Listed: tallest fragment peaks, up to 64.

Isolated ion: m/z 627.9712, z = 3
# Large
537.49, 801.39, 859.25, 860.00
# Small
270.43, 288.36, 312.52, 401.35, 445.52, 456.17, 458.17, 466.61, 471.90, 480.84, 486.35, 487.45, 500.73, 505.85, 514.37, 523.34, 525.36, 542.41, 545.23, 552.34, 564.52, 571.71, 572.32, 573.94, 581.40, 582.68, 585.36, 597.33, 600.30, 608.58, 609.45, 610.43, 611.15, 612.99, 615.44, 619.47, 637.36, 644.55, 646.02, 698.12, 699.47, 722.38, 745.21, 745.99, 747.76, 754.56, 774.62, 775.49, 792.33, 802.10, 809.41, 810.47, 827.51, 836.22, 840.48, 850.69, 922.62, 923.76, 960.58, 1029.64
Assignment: RNFIEDNALSVDNLDF
Chance of being right: 99%
Modified residues: none
Molecular formula: C82H124N22O29
Calculated mass: 1880.8905 Da
Error: +0.7 ppm
Explained intensity: 37%
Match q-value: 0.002
Measured neutral mass: 1880.892 Da
Residues whose order the peaks leave open: R1-A8, V11-L14
What each peak is:
722.38 → y6
809.41 → y7
960.58 → b8
480.84 → b8^2+
537.49 → b9^2+
801.39 → b14^2+
859.25 → b15^2+
792.33 → y7-17 or b14-18^2+
810.47 → y7 M+1

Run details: Species listed for the study: Bathymodiolus thermophilus and Bathymodiolus azoricus. Sample conditions: material: gill tissue. Protein cleavage by trypsin. Fragments were measured at unit resolution, so match them within 0.5 m/z.